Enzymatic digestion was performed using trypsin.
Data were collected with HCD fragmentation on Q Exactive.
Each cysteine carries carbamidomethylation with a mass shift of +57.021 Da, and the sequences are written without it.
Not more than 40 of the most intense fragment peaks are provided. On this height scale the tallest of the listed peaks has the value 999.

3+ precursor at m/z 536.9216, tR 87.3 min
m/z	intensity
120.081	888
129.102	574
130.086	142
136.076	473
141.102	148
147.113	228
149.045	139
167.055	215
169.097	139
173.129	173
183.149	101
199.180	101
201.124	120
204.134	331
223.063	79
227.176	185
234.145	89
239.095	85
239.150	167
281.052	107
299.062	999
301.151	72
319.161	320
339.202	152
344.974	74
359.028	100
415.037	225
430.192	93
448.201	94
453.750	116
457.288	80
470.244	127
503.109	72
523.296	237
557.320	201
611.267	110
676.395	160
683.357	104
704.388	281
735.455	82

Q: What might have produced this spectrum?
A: VRPFGFM(ox)FYEN(deam)GK
Assignment confidence: high, 99%

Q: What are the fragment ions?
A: b2-NH3++ = 120.081; y1-H2O = 129.102; y1-NH3 = 130.086; immonium Y = 136.076; y1 = 147.113; y2 = 204.134; b2-NH3 = 239.150; y3-H2O = 301.151; y3 = 319.161; y4-H2O = 430.192; y4 = 448.201; b5 = 557.320; y5 = 611.267; a6 = 676.395; b6 = 704.388

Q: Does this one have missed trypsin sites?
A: Missed cleavages: none.

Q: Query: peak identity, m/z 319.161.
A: The signal at m/z 319.161 corresponds to y3, namely the last 3 residues (NGK), charge 1+.

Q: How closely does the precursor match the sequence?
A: The calculated m/z is 536.9220, so the error is -0.8 ppm.